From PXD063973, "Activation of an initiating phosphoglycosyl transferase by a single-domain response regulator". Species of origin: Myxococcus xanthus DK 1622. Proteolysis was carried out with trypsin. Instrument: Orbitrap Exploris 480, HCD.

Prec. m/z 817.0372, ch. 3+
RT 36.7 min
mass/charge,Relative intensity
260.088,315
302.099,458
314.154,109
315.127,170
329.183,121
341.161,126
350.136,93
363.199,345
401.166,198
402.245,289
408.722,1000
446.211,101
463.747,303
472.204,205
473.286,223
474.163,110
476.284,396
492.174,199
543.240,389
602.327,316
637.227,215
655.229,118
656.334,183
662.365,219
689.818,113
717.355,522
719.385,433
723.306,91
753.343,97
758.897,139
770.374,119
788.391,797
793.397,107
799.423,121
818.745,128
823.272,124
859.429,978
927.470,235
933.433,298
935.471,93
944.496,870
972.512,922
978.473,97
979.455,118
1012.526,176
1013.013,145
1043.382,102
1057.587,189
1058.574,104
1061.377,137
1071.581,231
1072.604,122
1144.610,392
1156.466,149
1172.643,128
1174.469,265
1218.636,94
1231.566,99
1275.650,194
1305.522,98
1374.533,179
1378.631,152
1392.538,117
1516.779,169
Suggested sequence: GSDMTYGEYGLMSLQPGWITSR [0.90]
Formula: C107H161N27O35S2
Calculated monoisotopic mass: 2448.1090 Da
Mass error: -7.8 ppm
Source protein: Large ribosomal subunit protein uL16 (rplP, Q1D768)
Position in protein: 24-45
Organism: Myxococcus xanthus
Neutral mass: 2448.090 Da
Identified fragments: 408.722 [y7++] | 944.496 [y8] | 719.385 [y6] | 476.284 [y4] | 1144.610 [y10] | 363.199 [y3] | 260.088 [b3] | 463.747 [y8-H2O++] | 1174.469 [b11] | 927.470 [y8-NH3] | 662.365 [y5] | 637.227 [b6-H2O] | 492.174 [b5] | 1275.650 [y11] | 1057.587 [y9] | 1374.533 [b13-H2O] | 1156.466 [b11-H2O] | 1061.377 [b10] | 341.161 [int. PGW] | 799.423 [y7-NH3] | 329.183 [int. SLQ] | 655.229 [b6] | 1392.538 [b13] | 474.163 [b5-H2O] | 1043.382 [b10-H2O] | 1305.522 [b12] | 350.136 [int. YGE]
Apparently also in the isolation window: DGEVAAINYPSNFVLAADEAGLGR/3 at m/z 817.07, with 302.099 [b3] | 401.166 [b4] | 402.245 [y4] | 472.204 [b5] | 473.286 [y5] | 543.240 [b6] | 602.327 [y6] | 717.355 [y7] | 770.374 [b8] | 788.391 [y8] | 859.429 [y9] | 933.433 [b9] | 972.512 [y10] | 1071.581 [y11] | 1231.566 [b12] | 1378.631 [b13] | 1516.779 [y15]